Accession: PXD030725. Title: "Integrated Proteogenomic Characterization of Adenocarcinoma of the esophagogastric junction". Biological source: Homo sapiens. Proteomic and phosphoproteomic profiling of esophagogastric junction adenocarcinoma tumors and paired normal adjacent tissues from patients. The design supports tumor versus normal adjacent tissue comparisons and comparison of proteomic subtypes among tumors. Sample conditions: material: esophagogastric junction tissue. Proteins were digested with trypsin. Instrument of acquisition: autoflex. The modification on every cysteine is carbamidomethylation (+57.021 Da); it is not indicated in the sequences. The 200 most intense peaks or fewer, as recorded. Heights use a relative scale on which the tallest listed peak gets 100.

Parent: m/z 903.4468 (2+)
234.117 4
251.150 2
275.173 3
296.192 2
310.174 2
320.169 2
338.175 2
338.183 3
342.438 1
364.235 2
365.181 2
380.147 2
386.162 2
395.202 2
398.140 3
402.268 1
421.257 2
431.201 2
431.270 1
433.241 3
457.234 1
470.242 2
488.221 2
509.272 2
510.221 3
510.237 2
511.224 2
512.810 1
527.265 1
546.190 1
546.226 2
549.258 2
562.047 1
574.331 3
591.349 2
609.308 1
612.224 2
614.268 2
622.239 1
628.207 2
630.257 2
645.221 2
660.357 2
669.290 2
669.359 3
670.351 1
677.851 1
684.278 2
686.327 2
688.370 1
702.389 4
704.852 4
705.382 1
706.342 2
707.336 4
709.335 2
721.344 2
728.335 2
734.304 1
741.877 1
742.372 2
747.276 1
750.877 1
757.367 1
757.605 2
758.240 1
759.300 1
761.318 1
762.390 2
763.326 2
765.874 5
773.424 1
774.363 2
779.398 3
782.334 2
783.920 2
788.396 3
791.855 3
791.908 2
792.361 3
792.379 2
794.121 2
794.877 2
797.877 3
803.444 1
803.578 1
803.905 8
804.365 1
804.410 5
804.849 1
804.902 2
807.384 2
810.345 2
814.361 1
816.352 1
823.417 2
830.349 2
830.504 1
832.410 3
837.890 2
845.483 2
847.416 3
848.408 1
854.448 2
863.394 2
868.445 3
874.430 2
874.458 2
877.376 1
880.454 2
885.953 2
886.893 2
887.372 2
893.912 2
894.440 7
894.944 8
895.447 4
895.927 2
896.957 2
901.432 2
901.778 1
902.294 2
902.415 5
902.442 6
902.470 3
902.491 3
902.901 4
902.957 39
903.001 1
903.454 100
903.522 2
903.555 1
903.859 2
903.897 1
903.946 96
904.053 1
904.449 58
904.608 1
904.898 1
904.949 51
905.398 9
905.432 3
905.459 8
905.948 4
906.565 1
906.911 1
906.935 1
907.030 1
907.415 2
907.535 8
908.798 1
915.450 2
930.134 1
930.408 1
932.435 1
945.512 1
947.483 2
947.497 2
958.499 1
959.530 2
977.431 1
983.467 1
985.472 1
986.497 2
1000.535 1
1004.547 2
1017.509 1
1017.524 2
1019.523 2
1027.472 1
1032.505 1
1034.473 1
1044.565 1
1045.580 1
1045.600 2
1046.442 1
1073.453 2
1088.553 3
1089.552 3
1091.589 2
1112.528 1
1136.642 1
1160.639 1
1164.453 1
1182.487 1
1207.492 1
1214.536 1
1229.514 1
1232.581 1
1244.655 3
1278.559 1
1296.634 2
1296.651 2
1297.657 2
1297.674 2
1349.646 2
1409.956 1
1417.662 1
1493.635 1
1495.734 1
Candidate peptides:
1. IHSGDPVNYYVDTAVR | possible
Ions assigned: 251.150 b2, 320.169 b3-H2O, 338.183 b3, 395.202 b4, 510.237 b5, 660.357 y6, 706.342 b7, 807.384 b15-H2O++, 823.417 y7, 837.890 y15-H2O++, 894.440 precursor-H2O++, 894.944 precursor-H2O++ M+1, 895.447 precursor-H2O++ M+2, 983.467 b9, 986.497 y8, 1296.651 y11, 1297.657 y11 M+1